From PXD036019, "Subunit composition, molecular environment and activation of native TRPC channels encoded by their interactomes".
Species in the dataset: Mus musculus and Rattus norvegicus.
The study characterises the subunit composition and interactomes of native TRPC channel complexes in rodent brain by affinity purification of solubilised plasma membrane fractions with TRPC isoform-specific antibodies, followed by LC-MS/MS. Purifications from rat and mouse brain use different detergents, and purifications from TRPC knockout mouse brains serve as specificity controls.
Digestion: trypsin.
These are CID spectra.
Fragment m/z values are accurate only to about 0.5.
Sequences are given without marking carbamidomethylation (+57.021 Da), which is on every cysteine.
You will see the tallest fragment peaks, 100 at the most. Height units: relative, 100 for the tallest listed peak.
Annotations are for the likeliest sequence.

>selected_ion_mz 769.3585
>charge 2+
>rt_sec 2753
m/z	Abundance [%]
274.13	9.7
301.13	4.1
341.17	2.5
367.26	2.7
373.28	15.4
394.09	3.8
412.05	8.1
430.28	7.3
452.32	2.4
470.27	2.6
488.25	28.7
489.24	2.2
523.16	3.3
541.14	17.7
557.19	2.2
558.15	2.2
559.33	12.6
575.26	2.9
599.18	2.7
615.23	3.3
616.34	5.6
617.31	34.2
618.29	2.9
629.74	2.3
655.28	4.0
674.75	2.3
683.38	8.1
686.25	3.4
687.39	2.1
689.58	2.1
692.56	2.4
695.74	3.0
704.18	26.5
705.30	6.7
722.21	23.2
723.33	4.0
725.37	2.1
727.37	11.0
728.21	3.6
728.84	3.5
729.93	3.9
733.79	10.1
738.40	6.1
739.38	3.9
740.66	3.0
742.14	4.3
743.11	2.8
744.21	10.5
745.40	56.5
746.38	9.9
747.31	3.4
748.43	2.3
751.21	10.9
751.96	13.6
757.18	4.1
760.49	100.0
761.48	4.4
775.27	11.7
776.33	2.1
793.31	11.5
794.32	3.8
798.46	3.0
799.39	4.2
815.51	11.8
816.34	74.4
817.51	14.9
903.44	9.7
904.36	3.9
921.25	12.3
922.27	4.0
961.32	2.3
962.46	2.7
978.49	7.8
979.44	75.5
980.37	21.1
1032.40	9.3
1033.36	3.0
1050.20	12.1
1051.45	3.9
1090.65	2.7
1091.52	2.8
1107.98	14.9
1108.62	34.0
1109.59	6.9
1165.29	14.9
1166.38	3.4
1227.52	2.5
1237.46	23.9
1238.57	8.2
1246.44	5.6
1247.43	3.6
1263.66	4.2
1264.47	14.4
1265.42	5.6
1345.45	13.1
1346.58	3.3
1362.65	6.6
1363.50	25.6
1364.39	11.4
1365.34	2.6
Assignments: y2 at 274.13, b4 at 301.13, y3 at 373.28, b5-H2O at 412.05, y4-H2O at 470.27, y4 at 488.25, y4 M+1 at 489.24, b6-H2O at 541.14, b6 at 559.33, y5 at 617.31, y5 M+1 at 618.29, y12(2+) at 683.38, b7-H2O at 704.18, b7-H2O M+1 at 705.30, b7 at 722.21, b7 M+1 at 723.33, y6-H2O at 727.37, y13(2+) at 733.79, y6 at 745.40, y6 M+1 at 746.38, prec-H2O(2+) at 760.49, b8-H2O at 775.27, b8-H2O M+1 at 776.33, b8 at 793.31, b8 M+1 at 794.32, y7-NH3 at 799.39, y7 at 816.34, y7 M+1 at 817.51, b9 at 921.25, b9 M+1 at 922.27, y8-H2O at 961.32, y8-NH3 at 962.46, y8 at 979.44, y8 M+1 at 980.37, b10-H2O at 1032.40, y9-NH3 at 1091.52, y9 at 1108.62, y9 M+1 at 1109.59, b11 at 1165.29, b11 M+1 at 1166.38, y10 at 1237.46, y10 M+1 at 1238.57, b12-H2O at 1246.44, b12 at 1264.47, b12 M+1 at 1265.42, b13-H2O at 1345.45, b13 at 1363.50, b13 M+1 at 1364.39
Possible identities:
- ATGAEEYAQQ(+0.98)DVVR (fairly confident)
- ATGAEEYAQ(+0.98)QDVVR (doubtful)
Localization is not certain.
Calculated monoisotopic mass: 1536.7056 Da
Bond coverage: 12 of 13
Protein's organism: Rattus norvegicus
Precursor neutral mass: 1536.702 Da